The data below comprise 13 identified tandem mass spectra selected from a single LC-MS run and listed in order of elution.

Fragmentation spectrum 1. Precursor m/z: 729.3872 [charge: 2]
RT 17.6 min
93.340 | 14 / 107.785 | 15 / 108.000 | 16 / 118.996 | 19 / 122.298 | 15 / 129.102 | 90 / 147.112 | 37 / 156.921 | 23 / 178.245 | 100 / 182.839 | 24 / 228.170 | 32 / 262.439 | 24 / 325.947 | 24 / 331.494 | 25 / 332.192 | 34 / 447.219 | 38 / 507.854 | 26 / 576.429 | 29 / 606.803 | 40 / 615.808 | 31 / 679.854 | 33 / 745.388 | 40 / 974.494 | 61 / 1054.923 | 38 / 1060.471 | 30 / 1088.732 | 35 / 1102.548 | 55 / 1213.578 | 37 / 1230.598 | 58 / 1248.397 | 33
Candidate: VKQQTQAQVDNAK
Conf.: 0.99
Assignments:
129.102  y1-H2O
974.494  y9
1230.598  y11
1102.548  y10
606.803  y11-H2O²⁺
745.388  y7
447.219  y4
147.112  y1
1213.578  y11-NH3
332.192  y3
679.854  y12²⁺
228.170  b2
615.808  y11²⁺

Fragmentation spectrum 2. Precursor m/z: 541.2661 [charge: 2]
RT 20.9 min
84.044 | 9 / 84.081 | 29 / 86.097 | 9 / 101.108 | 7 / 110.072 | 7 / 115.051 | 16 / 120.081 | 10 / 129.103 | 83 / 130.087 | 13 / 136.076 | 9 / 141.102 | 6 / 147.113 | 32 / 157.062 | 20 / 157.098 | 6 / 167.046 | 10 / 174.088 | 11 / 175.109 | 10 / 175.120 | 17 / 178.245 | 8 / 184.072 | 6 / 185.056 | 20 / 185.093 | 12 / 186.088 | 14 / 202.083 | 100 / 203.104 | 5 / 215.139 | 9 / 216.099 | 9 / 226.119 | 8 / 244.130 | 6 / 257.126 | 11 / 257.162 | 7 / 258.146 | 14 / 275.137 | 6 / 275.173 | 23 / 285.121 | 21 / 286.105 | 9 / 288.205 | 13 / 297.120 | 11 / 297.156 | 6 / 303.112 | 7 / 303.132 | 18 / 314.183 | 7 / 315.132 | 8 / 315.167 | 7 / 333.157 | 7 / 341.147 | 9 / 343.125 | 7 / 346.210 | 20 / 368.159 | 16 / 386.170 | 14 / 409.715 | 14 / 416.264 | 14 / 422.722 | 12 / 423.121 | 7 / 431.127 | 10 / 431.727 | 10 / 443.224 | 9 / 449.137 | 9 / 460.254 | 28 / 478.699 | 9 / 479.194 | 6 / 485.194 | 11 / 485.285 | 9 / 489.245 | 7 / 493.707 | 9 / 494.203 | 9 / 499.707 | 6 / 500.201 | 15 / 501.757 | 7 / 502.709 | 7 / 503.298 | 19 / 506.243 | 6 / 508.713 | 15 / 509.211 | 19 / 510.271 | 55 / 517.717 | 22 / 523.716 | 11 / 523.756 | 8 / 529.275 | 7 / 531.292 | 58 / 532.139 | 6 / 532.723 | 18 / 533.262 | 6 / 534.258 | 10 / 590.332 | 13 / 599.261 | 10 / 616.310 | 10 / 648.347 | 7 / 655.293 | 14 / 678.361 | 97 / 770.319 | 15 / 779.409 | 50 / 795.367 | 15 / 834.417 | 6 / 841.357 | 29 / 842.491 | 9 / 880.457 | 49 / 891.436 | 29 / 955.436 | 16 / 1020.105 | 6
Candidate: SNTTFANAQK
Conf.: 0.99
Assignments:
202.083  b2
678.361  y6
129.103  y1-H2O
531.292  y5
779.409  y7
880.457  y8
147.113  y1
84.081  immonium K-NH3
460.254  y4
275.173  y2
285.121  b3-H2O
185.056  b2-NH3
346.210  y3
303.132  b3
386.170  b4-H2O
258.146  y2-NH3
130.087  y1-NH3
257.126  int ANA
174.088  a2
120.081  immonium F
431.727  y8-H2O²⁺
286.105  b3-NH3
84.044  immonium Q-NH3
443.224  y4-NH3
257.162  y2-H2O
333.157  int FAN
101.108  immonium K
489.245  y9-NH3²⁺
275.137  a3
184.072  b2-H2O

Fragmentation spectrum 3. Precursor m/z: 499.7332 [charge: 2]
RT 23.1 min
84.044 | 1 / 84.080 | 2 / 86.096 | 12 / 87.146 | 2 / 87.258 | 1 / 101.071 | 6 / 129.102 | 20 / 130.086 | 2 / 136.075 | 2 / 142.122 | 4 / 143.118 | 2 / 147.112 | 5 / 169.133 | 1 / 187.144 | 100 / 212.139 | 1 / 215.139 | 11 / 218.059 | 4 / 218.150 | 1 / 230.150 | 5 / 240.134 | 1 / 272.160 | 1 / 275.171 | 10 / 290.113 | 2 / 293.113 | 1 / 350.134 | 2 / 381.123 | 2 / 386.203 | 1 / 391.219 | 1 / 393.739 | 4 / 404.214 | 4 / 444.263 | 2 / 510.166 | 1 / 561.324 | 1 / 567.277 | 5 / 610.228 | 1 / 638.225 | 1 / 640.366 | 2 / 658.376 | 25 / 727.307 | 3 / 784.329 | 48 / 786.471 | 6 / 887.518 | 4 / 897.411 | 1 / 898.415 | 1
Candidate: TIGC[Carbamidomethyl]YEGAK
Conf.: 0.99
Assignments:
187.144  a2
784.329  y7
129.102  y1-H2O
86.096  immonium L/I
215.139  b2
275.171  y3
567.277  y5
147.112  y1
404.214  y4
218.059  int GC[Carbamidomethyl]
727.307  y6
84.080  immonium K-NH3
136.075  immonium Y
130.086  y1-NH3
350.134  int YEG
381.123  int GC[Carbamidomethyl]Y
218.150  y2
293.113  int YE
386.203  y4-H2O
510.166  int GC[Carbamidomethyl]YE
84.044  immonium E-H2O
897.411  y8
272.160  b3

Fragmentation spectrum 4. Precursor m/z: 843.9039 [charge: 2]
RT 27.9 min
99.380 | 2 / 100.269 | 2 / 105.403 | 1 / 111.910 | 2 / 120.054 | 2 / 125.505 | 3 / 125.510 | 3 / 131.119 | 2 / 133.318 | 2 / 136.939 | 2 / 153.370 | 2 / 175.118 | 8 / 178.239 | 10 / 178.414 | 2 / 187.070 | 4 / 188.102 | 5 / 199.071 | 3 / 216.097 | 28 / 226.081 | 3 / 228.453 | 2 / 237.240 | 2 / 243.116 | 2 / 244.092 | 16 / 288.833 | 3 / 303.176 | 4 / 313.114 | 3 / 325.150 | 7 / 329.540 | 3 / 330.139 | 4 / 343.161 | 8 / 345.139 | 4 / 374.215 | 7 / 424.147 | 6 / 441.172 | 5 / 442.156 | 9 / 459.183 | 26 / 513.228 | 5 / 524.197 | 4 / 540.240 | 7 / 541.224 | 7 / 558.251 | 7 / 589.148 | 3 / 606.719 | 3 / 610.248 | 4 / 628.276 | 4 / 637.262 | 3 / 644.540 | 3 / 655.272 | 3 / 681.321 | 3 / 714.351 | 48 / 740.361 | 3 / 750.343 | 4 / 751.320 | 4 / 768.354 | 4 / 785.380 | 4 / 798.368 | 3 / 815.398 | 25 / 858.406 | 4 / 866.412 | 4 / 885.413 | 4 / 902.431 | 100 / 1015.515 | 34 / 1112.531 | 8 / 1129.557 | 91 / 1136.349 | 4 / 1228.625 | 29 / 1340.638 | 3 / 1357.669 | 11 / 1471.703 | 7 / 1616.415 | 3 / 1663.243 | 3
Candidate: NTNEVNISTPNEAQR
Conf.: 0.99
Assignments:
902.431  y8
1129.557  y10
714.351  y6
1015.515  y9
1228.625  y11
216.097  b2
459.183  b4
815.398  y7
244.092  int NE
1357.669  y12
442.156  b4-NH3
175.118  y1
1112.531  y10-NH3
343.161  int NEV
325.150  int NEV-H2O
558.251  b5
1471.703  y13
374.215  y3
540.240  b5-H2O
541.224  b5-NH3
188.102  a2
441.172  b4-H2O
330.139  b3
345.139  int TNE
785.380  b7
768.354  b7-NH3
303.176  y2
199.071  b2-NH3
798.368  y7-NH3
655.272  b6-NH3
313.114  b3-NH3
1340.638  y12-NH3
226.081  int NE-H2O

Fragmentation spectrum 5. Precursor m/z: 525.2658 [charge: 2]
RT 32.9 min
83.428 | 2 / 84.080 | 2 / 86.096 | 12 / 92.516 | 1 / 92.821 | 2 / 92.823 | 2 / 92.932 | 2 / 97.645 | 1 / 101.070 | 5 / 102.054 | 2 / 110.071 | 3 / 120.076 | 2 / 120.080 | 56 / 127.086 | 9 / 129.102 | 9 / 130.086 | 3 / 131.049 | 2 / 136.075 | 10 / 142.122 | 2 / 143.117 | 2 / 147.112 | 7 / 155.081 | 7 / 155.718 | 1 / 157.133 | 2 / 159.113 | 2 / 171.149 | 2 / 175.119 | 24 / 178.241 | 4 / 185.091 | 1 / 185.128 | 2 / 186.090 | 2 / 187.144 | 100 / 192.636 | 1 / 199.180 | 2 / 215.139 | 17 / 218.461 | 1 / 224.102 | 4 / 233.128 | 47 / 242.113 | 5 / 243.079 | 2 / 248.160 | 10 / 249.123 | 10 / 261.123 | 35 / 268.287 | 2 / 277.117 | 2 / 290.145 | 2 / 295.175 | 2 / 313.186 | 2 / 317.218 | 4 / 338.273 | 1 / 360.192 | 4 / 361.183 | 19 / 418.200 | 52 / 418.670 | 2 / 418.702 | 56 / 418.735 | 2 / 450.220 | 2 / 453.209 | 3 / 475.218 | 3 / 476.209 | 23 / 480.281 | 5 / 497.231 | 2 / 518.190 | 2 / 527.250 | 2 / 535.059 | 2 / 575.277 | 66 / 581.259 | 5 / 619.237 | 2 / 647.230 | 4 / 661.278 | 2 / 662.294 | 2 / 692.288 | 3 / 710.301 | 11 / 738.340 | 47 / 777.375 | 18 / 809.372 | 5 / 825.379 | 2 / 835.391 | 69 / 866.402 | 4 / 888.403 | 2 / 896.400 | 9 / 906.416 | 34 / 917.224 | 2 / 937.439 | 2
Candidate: TLPYVDADR
Conf.: 0.99
Assignments:
187.144  a2
835.391  y7
575.277  y5
418.702  y7²⁺ isotope
418.200  y7²⁺
233.128  int PY-CO
738.340  y6
261.123  int PY
175.119  y1
476.209  y4
361.183  y3
215.139  b2
86.096  immonium L/I
136.075  immonium Y
360.192  int PYV
475.218  int PYVD
290.145  y2
661.278  int PYVDAD

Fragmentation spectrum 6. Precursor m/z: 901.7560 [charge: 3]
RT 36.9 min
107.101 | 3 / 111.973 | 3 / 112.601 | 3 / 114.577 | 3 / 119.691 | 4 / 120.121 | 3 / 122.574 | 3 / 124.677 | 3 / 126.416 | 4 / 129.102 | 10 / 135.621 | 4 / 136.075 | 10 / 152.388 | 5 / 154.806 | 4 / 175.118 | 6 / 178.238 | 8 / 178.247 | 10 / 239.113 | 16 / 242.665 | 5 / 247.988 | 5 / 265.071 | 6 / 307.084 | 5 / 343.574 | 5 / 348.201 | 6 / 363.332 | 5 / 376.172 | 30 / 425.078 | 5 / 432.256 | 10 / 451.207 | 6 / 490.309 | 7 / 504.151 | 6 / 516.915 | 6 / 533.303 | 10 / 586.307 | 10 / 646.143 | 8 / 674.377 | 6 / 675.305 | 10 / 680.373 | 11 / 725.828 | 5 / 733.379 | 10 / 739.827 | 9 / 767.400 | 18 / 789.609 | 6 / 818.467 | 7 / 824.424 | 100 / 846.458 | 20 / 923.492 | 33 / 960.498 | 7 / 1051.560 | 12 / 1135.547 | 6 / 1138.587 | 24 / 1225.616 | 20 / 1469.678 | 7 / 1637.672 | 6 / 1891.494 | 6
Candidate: THHPIFINC[Carbamidomethyl]NDESSQVGSFTSGLR
Conf.: 0.99
Assignments:
824.424  y8
923.492  y9
376.172  b3
1138.587  y11
846.458  b7
1225.616  y12
767.400  y7
239.113  b2
1051.560  y10
680.373  y6
533.303  y5
733.379  b6
432.256  y4
586.307  b5
675.305  b11²⁺
739.827  b12²⁺
960.498  b8
1469.678  y14
818.467  a7
175.118  y1
348.201  int HPI
504.151  int NC[Carbamidomethyl]ND

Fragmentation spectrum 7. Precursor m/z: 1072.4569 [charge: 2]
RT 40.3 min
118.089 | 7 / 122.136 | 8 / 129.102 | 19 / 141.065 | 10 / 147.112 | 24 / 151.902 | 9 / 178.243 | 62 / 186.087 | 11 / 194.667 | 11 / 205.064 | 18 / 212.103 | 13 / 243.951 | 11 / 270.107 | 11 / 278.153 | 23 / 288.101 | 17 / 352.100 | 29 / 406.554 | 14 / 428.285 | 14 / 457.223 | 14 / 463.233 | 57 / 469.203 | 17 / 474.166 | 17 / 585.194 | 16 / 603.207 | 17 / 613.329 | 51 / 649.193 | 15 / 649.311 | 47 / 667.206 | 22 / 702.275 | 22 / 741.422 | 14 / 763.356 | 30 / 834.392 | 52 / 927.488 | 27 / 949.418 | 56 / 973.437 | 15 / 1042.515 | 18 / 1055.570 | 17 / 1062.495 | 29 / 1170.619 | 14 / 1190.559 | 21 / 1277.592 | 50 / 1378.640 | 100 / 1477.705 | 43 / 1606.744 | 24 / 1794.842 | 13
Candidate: M[Oxidation]GM[Oxidation]GEEVTSQIDANWGQMK
Conf.: 0.99
Assignments:
1378.640  y12
463.233  y4
949.418  y8
834.392  y7
1277.592  y11
649.311  y5
1477.705  y13
763.356  y6
352.100  b3
1062.495  y9
147.112  y1
1606.744  y14
278.153  y2
667.206  b6
702.275  b7-CH4SO
1190.559  y10
129.102  y1-H2O
205.064  b2
603.207  b6-CH4SO
288.101  b3-CH4SO
474.166  b5-CH4SO
649.193  b6-H2O
186.087  int AN
141.065  b2-CH4SO

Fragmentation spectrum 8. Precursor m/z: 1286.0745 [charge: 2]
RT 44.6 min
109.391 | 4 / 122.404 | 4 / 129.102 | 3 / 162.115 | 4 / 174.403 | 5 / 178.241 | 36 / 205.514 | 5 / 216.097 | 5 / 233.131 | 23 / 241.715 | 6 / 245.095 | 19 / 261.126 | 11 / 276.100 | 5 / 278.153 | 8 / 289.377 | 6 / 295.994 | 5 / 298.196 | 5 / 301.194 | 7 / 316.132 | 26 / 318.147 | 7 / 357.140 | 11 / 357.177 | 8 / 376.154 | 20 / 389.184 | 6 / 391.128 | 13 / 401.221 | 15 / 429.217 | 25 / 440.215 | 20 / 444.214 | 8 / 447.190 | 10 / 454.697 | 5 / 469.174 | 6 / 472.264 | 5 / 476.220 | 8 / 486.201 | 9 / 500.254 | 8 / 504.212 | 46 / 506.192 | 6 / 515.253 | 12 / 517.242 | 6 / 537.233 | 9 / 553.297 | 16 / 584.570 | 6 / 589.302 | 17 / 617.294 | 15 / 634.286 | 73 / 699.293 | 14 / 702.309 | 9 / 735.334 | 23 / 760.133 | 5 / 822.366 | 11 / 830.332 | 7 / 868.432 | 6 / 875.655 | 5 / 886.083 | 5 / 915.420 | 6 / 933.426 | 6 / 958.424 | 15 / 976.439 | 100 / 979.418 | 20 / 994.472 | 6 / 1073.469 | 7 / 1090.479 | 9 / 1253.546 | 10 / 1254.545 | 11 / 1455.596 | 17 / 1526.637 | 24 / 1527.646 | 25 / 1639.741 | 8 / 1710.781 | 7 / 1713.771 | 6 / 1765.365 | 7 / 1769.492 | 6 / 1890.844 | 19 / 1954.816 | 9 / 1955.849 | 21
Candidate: M[Oxidation]IDAGLPM[Oxidation]AIASDYNPGSTPSGDMK
Conf.: 0.99
Assignments:
976.439  y10
634.286  y6
504.212  b5
316.132  int PM[Oxidation]A
1527.646  y15 isotope
429.217  int LPM[Oxidation]A
1526.637  y15
233.131  a2
735.334  y7
376.154  b3
440.215  b5-CH4SO
1890.844  y19-CH4SO
245.095  int PM[Oxidation]
1455.596  y14
589.302  a6
553.297  b6-CH4SO
617.294  b6
958.424  y10-H2O
391.128  int SGDM
357.140  int PSGD
261.126  b2
1254.545  y12 isotope
822.366  y8
447.190  b4
1253.546  y12
486.201  b5-H2O
1090.479  y11
537.233  y5
476.220  a5
500.254  int PM[Oxidation]AIA
278.153  y2
357.177  int IDAG
129.102  y1-H2O

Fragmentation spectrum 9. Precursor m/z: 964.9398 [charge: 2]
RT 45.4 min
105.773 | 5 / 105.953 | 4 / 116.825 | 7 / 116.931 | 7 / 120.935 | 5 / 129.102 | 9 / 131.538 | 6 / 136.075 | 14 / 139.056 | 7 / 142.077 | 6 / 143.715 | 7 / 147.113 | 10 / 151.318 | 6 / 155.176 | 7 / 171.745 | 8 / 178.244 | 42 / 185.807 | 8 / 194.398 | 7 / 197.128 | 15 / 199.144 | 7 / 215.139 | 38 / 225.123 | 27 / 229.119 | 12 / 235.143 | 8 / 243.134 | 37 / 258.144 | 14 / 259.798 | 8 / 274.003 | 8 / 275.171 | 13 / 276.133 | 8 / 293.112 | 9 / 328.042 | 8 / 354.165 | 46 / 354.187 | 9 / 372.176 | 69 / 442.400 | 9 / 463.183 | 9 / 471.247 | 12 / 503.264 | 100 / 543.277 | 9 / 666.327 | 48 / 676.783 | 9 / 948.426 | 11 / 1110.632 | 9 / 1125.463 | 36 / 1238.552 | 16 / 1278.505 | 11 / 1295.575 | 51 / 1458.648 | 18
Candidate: EIEVYGLC[Carbamidomethyl]PSDYPMQK
Conf.: 0.99
Assignments:
503.264  y4
372.176  b3
1295.575  y11
666.327  y5
354.165  b3-H2O
215.139  a2
243.134  b2
1125.463  y9
225.123  b2-H2O
1458.648  y12
1238.552  y10
136.075  immonium Y
258.144  y2-NH3
275.171  y2
471.247  b4
229.119  int EV
147.113  y1
463.183  int PSDY
129.102  y1-H2O

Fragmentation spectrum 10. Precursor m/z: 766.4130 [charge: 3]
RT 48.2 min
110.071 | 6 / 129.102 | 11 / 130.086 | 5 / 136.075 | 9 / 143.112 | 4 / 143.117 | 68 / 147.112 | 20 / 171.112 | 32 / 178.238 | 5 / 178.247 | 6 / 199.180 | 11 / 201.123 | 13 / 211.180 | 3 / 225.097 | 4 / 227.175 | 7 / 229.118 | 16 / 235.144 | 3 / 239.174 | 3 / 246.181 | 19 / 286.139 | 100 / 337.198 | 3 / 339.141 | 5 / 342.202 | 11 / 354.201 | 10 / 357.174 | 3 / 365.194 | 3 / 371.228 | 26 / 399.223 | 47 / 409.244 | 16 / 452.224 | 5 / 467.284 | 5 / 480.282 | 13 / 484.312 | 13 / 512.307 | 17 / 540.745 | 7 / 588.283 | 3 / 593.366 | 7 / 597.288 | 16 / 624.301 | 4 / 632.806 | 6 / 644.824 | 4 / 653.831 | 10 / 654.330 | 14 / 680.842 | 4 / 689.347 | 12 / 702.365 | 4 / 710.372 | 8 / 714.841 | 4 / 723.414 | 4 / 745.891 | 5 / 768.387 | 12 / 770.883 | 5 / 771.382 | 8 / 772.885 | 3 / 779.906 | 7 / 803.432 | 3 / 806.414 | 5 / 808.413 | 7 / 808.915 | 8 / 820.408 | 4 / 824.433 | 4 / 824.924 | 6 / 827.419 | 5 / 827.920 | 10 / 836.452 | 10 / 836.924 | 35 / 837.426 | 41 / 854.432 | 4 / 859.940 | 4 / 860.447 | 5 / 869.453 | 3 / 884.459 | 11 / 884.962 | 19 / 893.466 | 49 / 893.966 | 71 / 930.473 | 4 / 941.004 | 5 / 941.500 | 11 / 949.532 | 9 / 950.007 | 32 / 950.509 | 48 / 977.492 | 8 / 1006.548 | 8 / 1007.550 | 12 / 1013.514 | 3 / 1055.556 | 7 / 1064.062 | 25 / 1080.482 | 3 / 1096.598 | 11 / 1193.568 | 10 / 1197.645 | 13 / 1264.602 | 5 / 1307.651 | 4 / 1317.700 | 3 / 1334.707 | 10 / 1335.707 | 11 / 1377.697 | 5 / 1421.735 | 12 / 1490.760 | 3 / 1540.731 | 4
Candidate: GIDLILGGHSHTFLNELAYVK
Conf.: 0.99
Assignments:
286.139  b3
893.966  y16²⁺ isotope
143.117  a2
893.466  y16²⁺
950.509  y17²⁺ isotope
399.223  b4
837.426  y15²⁺ isotope
836.924  y15²⁺
950.007  y17²⁺
171.112  b2
371.228  a4
1064.062  y19²⁺
147.112  y1
884.962  y16-H2O²⁺ isotope
246.181  y2
512.307  b5
409.244  y3
229.118  int ID
201.123  int ID-CO
1197.645  y10
484.312  a5
480.282  y4
1421.735  y12
129.102  y1-H2O
941.500  y17-NH3²⁺
1335.707  y11 isotope
884.459  y16-H2O²⁺
199.180  int LI-CO
342.202  int IDL
1096.598  y9
836.452  y7
827.920  y15-H2O²⁺
1334.707  y11
136.075  immonium Y
949.532  y8
771.382  y13-NH3²⁺
1006.548  y18²⁺
808.915  y14²⁺ isotope
593.366  y5
779.906  y13²⁺
227.175  int LI
1055.556  y19-NH3²⁺
808.413  y14²⁺
110.071  immonium H
941.004  y17-H2O²⁺
339.141  int GGHS
130.086  y1-NH3
225.097  int HS
702.365  y12-H2O²⁺
357.174  int LNE
365.194  int LGGH

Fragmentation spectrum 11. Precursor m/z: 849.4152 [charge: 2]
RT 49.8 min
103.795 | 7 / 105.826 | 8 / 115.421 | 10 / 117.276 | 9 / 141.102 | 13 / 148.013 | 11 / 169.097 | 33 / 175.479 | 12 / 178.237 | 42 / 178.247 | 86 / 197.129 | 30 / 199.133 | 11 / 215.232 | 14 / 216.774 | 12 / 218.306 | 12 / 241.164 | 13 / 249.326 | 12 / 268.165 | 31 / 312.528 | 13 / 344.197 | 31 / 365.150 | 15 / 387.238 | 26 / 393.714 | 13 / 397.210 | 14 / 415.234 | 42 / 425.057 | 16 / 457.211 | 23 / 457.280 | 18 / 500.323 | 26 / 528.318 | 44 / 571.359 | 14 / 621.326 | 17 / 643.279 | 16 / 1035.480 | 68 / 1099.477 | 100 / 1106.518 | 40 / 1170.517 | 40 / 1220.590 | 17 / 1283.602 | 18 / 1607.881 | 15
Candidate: APVFIAPAMDLDM[Oxidation]YK
Conf.: 0.90
Assignments:
1099.477  y9
1035.480  y9-CH4SO
528.318  b5
415.234  b4
1170.517  y10
1106.518  y10-CH4SO
169.097  b2
268.165  b3
344.197  int PVF
500.323  a5
387.238  a4
457.211  y3
1283.602  y11
457.280  int PVFI
621.326  y5-CH4SO
643.279  int PAMDLD
141.102  a2

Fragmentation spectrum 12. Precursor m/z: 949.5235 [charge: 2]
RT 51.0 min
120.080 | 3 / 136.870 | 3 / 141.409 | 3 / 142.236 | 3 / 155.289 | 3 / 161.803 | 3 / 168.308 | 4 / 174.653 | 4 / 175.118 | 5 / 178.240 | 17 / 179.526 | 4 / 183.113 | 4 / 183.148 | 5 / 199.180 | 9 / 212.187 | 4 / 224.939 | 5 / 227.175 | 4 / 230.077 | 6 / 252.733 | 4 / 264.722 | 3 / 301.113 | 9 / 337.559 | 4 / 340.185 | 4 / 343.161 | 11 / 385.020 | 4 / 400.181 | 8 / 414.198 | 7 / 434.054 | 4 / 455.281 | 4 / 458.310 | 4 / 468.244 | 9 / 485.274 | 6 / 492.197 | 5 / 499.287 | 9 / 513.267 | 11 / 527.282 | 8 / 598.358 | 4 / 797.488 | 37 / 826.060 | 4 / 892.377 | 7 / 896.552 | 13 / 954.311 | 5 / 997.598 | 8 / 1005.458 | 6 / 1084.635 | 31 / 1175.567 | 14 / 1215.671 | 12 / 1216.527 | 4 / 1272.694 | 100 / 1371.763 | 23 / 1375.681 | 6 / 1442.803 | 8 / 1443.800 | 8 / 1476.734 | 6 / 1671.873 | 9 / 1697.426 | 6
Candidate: ILGGDAVGMSTIPEVIVAR
Conf.: 0.99
Assignments:
1272.694  y12
1084.635  y10
1371.763  y13
896.552  y8
1215.671  y11
343.161  int LGGD
499.287  a6
199.180  a2
1671.873  y17
301.113  int GGDA
997.598  y9
1443.800  y14 isotope
527.282  b6
1442.803  y14
230.077  int GGD
175.118  y1
227.175  b2
340.185  int IPE
458.310  y4

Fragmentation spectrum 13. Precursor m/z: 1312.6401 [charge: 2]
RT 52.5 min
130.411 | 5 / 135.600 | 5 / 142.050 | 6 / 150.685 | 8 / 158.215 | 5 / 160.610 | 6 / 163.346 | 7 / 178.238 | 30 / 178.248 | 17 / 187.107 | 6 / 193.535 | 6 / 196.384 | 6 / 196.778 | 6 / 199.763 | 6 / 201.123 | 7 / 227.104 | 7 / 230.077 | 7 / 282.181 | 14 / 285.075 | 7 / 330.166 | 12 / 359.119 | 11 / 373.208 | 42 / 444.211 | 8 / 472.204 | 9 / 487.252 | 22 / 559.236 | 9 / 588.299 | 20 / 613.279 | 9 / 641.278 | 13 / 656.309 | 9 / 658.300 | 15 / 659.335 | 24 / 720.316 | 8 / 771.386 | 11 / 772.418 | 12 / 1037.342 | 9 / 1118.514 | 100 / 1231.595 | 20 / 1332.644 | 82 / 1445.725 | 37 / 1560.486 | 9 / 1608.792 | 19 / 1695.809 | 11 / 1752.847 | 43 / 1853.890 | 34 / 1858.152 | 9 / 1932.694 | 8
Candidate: VSLENDLTGSYITIGC[Carbamidomethyl]ELATNPEK
Conf.: 0.99
Assignments:
1118.514  y10
1332.644  y12
1752.847  y16
373.208  y3
1445.725  y13
1853.890  y17
659.335  y6
487.252  y4
1231.595  y11
588.299  y5
1608.792  y14
658.300  b6
282.181  b3-H2O
641.278  b6-NH3
772.418  y7
330.166  int SLE
359.119  int END
1695.809  y15
771.386  b7
472.204  int LEND
444.211  int SLEN
230.077  int ND
201.123  int SL
227.104  int PE
187.107  b2

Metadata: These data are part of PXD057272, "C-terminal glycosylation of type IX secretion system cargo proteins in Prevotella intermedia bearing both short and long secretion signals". Biological source: Prevotella intermedia ATCC 25611 = DSM 20706. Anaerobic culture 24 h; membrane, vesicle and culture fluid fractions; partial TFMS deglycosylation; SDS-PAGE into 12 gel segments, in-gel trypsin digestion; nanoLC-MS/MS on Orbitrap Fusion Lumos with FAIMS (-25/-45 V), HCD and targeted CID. Conditions of this sample: strain: ATCC 25611; medium: brain-heart infusion and tryptic soy broth with hemin, vitamin K and cysteine; time: 24 h growth. Proteins were cut into peptides with trypsin. Instrument: Orbitrap Fusion Lumos (fragmentation by HCD).